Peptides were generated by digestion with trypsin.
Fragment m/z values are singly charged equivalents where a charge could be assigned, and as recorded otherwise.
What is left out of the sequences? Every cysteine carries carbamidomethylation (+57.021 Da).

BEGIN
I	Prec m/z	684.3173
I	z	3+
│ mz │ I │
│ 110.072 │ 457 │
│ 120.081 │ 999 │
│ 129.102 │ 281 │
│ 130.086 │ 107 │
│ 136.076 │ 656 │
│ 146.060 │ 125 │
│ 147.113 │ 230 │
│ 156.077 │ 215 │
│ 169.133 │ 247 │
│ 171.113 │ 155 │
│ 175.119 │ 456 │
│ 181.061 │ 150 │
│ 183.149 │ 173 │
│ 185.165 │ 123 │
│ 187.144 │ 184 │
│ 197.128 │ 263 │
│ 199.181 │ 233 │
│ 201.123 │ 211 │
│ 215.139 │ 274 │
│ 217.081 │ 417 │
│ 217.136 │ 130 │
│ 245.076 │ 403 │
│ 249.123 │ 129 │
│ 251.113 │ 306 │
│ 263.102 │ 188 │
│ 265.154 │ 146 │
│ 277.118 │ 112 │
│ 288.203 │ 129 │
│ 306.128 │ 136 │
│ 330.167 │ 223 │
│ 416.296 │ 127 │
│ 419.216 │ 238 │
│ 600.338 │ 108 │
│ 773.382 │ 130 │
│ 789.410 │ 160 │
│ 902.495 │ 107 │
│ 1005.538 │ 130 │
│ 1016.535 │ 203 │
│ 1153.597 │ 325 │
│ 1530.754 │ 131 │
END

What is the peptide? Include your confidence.
DEFETFEHNIEEDIKR - very strong, 99%

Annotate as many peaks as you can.
y1 (175.119); y3 (416.296); y6 (789.410); y7 (902.495); y8 (1016.535); y9 (1153.597); y12 (1530.754); b2 (245.076); a2 (217.081); imm. H (110.072); imm. F (120.081)

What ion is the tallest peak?
The ion at m/z 120.081 is imm. F, corresponding to the immonium ion of phenylalanine.

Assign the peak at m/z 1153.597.
The ion at m/z 1153.597 is y9, corresponding to the last 9 residues (HNIEEDIKR), charge 1+.

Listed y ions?
y1, y3, y6, y7, y8, y9 and y12.

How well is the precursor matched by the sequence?
Computed m/z 684.3166, giving +1.0 ppm error.